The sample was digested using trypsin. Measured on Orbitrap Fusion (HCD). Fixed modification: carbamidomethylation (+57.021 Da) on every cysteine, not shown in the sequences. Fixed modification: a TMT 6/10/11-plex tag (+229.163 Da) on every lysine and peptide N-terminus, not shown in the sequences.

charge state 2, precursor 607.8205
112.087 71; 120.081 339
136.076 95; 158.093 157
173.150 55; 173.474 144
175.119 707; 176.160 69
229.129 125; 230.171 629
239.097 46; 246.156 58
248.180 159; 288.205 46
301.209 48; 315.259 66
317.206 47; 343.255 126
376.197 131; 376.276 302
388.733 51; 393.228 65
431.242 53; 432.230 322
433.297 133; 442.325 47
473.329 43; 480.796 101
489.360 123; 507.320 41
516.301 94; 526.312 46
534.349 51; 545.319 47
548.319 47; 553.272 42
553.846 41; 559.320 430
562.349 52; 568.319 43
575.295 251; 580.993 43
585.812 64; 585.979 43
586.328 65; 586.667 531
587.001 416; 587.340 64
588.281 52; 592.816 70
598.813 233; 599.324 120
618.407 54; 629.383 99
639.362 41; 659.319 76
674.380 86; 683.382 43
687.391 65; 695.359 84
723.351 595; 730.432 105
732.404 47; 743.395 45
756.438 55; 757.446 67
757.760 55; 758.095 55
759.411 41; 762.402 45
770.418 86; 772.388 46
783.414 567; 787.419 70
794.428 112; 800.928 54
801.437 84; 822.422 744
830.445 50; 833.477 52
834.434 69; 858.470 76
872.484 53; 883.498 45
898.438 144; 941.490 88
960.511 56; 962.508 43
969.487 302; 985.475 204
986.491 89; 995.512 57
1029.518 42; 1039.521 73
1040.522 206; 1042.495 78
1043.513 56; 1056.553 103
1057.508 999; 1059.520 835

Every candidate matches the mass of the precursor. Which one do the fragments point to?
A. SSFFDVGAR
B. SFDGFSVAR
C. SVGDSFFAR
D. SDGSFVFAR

D, SDGSFVFAR.

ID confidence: 99%
Fragment ions: 175.12 (y1), 246.16 (y2), 393.23 (y3), 639.36 (y5), 783.41 (y7), 898.44 (y8), 317.21 (b1), 432.23 (b2), 723.35 (b5), 822.42 (b6), 969.49 (b7), 1040.52 (b8), 158.09 (y1-NH3), 229.13 (y2-NH3), 376.20 (y3-NH3), 695.36 (a5), 794.43 (a6), 941.49 (a7), 598.81 (precursor-H2O++), 112.09 (immonium R-NH3), 120.08 (immonium F), 230.17 (intact tag)